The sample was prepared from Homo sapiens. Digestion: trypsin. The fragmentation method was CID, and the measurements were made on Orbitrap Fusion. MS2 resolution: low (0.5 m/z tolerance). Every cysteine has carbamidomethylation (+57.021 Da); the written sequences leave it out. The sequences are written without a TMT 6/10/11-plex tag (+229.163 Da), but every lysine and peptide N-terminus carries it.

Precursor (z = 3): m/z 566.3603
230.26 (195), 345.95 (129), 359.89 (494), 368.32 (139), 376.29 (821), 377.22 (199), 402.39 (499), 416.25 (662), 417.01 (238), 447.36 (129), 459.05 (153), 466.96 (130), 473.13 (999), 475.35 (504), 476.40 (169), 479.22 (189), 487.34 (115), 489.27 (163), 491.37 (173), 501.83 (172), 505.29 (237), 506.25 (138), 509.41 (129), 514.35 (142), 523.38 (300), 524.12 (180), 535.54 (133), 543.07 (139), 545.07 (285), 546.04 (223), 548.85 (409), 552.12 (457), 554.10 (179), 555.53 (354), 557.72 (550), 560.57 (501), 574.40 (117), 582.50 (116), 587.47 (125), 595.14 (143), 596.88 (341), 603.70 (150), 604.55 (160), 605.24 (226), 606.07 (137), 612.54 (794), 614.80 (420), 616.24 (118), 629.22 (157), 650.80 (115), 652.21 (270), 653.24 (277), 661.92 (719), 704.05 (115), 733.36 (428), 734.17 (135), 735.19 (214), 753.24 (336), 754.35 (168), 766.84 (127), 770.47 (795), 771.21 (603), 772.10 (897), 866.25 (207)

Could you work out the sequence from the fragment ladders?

The precursor is at m/z 566.3603, its charge is 3+, and its neutral mass is 1696.059 Da.

The y ladder begins at 19.018 (water plus a proton) and is read from the C-terminus:
y1 376.29: +357.27 = K(+229.16)
y2 505.29: +129.00 = E
y3 652.21: +146.92 = F
y4 753.24: +101.03 = T
y5 866.25: +113.01 = L/I
Going from the last y ion to the whole peptide (MH+): 830.82 = a gap (residues unknown)

What the steps support is <830.82>LTFEK; they leave the rest open. L stands for leucine or isoleucine, which have the same mass.

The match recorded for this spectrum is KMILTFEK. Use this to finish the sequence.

[+229.1629]-K[+229.1629]MI weighs 830.545, for the gap of 830.82.
The peptide's calculated mass is 1696.057 Da.

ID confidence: 0.99
Marked peaks: b4^2+ 473.13; y1 376.29; b3^2+ 416.25; prec-H2O^3+ 560.57; b2^2+ 359.89; y7^2+ 555.53; b6^2+ 596.88; y4 753.24; b5^2+ 523.38; y3 652.21; y2 505.29; y5 866.25; y4 13C 754.35